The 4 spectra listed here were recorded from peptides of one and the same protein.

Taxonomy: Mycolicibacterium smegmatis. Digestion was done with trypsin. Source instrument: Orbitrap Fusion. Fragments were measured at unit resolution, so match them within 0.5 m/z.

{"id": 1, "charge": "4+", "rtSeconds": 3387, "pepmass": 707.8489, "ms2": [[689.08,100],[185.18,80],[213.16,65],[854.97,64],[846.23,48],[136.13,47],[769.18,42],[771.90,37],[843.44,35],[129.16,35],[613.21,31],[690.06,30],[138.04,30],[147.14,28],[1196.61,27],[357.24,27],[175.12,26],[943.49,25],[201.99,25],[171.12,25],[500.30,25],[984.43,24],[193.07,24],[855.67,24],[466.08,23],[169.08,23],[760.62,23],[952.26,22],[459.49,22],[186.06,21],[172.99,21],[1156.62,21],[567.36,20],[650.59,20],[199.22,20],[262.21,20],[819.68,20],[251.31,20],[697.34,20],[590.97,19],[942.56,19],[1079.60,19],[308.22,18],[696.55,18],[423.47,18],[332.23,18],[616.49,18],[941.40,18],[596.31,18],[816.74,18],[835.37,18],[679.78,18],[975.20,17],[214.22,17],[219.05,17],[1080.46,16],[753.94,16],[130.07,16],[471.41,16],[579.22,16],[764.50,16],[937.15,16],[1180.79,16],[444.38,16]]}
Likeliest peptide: VLLEC(cam)TM(ox)SGLATC(cam)PVTHVTELHTSR 99%
Peak annotations: {"175.12": "y1", "185.18": "a2", "213.16": "b2", "262.21": "y2", "308.22": "b3-H2O or b5 2+", "500.30": "y4", "590.97": "y10 2+", "596.31": "y5-NH3 or b11 2+", "613.21": "y5", "689.08": "y12 2+", "769.18": "y13 2+", "819.68": "y14 2+", "835.37": "a7 or y22 3+", "843.44": "y7", "854.97": "y15 2+", "942.56": "y8", "984.43": "b18-H2O 2+", "1079.60": "y9"}

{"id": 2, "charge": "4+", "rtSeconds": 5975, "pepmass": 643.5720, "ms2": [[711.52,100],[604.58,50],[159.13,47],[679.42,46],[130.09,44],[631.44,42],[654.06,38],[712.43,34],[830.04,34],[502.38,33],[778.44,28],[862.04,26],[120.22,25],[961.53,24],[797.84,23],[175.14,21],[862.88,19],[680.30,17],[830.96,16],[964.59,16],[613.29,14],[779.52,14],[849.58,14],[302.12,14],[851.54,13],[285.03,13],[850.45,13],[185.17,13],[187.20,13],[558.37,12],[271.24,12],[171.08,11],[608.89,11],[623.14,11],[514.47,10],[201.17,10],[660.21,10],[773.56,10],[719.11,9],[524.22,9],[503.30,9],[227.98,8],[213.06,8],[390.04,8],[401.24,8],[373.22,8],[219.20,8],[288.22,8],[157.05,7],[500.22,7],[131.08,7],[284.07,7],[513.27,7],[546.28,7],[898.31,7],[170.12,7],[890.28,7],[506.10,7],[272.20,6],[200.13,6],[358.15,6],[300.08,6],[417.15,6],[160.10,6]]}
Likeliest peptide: RTDRLPM(ox)SAYVDWDAFETLLR 99%
Peak annotations: {"120.22": "imm(F)", "157.05": "y1-H2O", "159.13": "imm(W)", "175.14": "y1", "187.20": "b3 2+", "201.17": "y3 2+", "271.24": "y2-NH3", "288.22": "y2", "373.22": "b3", "390.04": "y6 2+", "401.24": "y3", "502.38": "y4", "503.30": "y4 isotope", "604.58": "b10 2+", "631.44": "y5", "654.06": "b11 2+", "711.52": "b12 2+", "778.44": "y6", "779.52": "y6 isotope", "849.58": "y7", "862.04": "b14 2+", "964.59": "y8"}

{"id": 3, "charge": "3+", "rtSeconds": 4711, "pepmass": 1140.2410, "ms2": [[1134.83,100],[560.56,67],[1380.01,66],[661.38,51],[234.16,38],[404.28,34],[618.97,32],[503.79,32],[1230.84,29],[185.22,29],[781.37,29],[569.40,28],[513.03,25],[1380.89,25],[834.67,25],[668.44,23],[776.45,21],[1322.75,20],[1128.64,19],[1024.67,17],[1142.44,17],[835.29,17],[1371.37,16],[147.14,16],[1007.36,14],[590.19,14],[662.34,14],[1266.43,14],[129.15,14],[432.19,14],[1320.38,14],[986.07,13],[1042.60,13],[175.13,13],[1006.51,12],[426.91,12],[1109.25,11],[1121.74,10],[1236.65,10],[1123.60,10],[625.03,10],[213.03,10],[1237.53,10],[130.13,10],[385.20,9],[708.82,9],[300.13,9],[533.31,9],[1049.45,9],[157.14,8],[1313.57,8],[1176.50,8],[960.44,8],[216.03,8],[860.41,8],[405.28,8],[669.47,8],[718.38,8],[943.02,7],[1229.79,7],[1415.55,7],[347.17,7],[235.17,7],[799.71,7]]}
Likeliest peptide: RPALNNDAATIVVLSTDGYSREDALDAGEGLSK 99%
Peak annotations: {"129.15": "a1 or y1-H2O", "147.14": "y1", "234.16": "y2", "347.17": "y3", "404.28": "y4", "405.28": "y4 isotope", "426.91": "b8 2+", "503.79": "b10-H2O 2+", "513.03": "b10 2+", "533.31": "y5", "569.40": "b11 2+", "590.19": "y6", "618.97": "b12 2+", "661.38": "y7", "662.34": "y7 isotope", "668.44": "b13 2+", "776.45": "y8", "781.37": "b7", "834.67": "y16 2+", "960.44": "y10", "986.07": "y19 2+", "1006.51": "b10-H2O", "1024.67": "b10", "1042.60": "y20 2+", "1236.65": "b12", "1237.53": "b12 isotope", "1380.01": "b26 2+", "1415.55": "b27 2+"}

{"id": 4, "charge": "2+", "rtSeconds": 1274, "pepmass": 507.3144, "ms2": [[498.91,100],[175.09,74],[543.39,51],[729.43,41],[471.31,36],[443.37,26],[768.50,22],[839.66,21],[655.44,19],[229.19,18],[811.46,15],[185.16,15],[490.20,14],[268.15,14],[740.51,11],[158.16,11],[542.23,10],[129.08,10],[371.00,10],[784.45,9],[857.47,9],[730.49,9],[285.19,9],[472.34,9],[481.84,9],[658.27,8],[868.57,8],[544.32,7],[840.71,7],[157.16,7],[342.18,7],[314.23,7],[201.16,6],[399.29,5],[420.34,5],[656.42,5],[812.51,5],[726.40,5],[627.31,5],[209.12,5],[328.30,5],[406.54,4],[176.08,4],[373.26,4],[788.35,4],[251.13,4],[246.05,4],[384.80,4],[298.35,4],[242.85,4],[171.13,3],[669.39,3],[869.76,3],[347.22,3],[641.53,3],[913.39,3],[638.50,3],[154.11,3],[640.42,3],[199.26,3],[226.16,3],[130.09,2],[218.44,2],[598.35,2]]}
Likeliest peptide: KRADAILAR 99%
Peak annotations: {"157.16": "y1-H2O", "158.16": "y1-NH3", "175.09": "y1", "229.19": "y2-NH3", "246.05": "y2", "268.15": "b2-NH3", "285.19": "b2", "328.30": "a3", "342.18": "y3-NH3", "443.37": "y8 2+ or a4", "471.31": "b4", "472.34": "y4", "542.23": "b5", "543.39": "y5", "544.32": "y5 isotope", "640.42": "y6-H2O", "655.44": "b6", "656.42": "b6 isotope", "658.27": "y6", "729.43": "y7", "730.49": "y7 isotope", "740.51": "a7", "768.50": "b7", "839.66": "b8", "840.71": "b8 isotope", "868.57": "y8-NH3", "869.76": "y8-NH3 isotope"}

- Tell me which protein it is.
  NAD(P)H nitroreductase acg (MSMEI_5108, I7G751).

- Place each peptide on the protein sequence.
  KRADAILAR (112-120), RTDRLPMSAYVDWDAFETLLR (121-141), RPALNNDAATIVVLSTDGYSREDALDAGEGLSK (225-257), VLLECTMSGLATCPVTHVTELHTSR (258-282).

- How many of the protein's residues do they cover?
  88 of 329 residues (27%).